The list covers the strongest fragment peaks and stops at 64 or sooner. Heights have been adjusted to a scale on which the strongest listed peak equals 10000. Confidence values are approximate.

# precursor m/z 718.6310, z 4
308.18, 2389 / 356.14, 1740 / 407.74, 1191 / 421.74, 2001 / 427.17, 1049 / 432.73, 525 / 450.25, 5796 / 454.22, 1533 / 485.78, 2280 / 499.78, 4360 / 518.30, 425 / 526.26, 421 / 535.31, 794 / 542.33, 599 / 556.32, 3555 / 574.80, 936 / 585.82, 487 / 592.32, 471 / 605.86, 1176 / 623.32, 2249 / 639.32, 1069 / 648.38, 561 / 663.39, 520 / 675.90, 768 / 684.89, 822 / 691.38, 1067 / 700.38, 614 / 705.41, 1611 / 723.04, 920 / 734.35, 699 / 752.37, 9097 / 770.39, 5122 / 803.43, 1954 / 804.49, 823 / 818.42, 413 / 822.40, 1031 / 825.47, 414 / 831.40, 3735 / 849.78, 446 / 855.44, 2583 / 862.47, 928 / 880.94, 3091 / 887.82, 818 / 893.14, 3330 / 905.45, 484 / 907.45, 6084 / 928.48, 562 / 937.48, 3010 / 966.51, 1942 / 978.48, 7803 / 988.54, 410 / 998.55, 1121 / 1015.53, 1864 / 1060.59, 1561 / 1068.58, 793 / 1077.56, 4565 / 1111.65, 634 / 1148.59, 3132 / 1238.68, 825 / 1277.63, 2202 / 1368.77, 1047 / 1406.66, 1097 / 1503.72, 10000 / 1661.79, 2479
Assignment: GHILNLGHGVLVGTPEEAVAHFFETAR (secure)
Formula: C130H199N37O37; Monoisotopic mass: 2870.4828 Da; Mass error: +4.2 ppm; Explained intensity: 81%; Bond coverage: 18 of 26; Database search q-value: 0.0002; Precursor neutral mass: 2870.495 Da
Labelled peaks:
1503.72: y13
752.37: y13++
978.48: y8
907.45: y7
450.25: b9++
770.39: y6
1077.56: y9
499.78: b10++
831.40: y15++
556.32: b11++
893.14: y25+++
1148.59: y10
880.94: y16++
937.48: y17++
855.44: y24+++
1661.79: y15
308.18: b3
623.32: y5
1277.63: y11
421.74: b8++
1015.53: y19++
705.41: b7
454.22: y7++
605.86: b12++
998.55: b10
1406.66: y12
639.32: y11++
1368.77: b14
822.40: y15-H2O++
574.80: y10++
862.47: b17++
723.04: y20+++
684.89: b14++
675.90: b14-H2O++
1111.65: b11
928.48: y17-H2O++
648.38: b6

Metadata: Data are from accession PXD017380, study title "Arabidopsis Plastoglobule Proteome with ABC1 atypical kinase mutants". Sample source (organism): Arabidopsis thaliana. Sample details: strain: Col-0; time: 2.5 weeks growth; medium: soil, 16 hour photoperiod. The proteins underwent trypsin digestion. Instrument for these spectra: Q Exactive.